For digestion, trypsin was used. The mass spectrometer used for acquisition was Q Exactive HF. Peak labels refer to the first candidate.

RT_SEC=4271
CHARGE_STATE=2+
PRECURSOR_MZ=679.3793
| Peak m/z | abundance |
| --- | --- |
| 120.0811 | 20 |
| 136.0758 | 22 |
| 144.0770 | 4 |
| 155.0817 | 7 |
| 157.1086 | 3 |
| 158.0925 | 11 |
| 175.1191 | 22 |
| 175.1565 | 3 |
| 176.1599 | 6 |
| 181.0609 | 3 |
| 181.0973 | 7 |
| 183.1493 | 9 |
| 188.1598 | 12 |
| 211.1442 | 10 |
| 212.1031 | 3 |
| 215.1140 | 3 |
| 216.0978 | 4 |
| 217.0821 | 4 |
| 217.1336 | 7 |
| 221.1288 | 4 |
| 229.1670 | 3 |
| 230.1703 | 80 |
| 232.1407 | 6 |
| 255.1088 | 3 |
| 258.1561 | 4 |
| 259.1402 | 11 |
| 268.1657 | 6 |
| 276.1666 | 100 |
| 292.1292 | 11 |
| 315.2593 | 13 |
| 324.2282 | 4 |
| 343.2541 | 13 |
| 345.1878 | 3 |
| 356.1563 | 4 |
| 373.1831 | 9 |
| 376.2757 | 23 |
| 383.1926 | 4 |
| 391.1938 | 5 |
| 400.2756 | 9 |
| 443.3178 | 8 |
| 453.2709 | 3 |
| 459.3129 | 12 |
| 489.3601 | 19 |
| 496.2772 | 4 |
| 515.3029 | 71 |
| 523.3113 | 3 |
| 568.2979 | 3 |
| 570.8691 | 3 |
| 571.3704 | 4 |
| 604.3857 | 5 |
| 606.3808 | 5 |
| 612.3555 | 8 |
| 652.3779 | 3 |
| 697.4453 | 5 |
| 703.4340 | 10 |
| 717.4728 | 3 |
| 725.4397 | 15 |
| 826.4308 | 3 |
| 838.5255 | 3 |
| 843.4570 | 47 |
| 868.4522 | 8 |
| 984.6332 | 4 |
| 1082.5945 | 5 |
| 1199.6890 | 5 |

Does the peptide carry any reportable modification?
Yes (a TMT 6/10/11-plex tag on the N-terminus).

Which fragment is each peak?
y1 175.1191
y2 276.1666
y3 391.1938
y7 843.4570
b1 343.2541
b2 400.2756
b3 515.3029
b4 612.3555
b5 725.4397
b6 838.5255
b8 1082.5945
y1-H2O 157.1086
y1-NH3 158.0925
y2-H2O 258.1561
y2-NH3 259.1402
y3-H2O 373.1831
y7-NH3 826.4308
a1 315.2593
a5 697.4453
internal PL-CO 183.1493
internal PL 211.1442
internal DT 217.0821
internal PLL 324.2282
internal GDPL 383.1926
internal PLLE 453.2709
internal PLLED 568.2979
cleaved tag 230.1703

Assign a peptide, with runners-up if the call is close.
(tmt)-LGDPLLEDTR
Match confidence: 0.99

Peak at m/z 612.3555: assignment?
The ion observed at m/z 612.3555 is b4. It represents the first 4 residues (LGDP), charge 1+.

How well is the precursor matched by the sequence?
The mass error is -0.8 ppm, as the calculated m/z is 679.3799.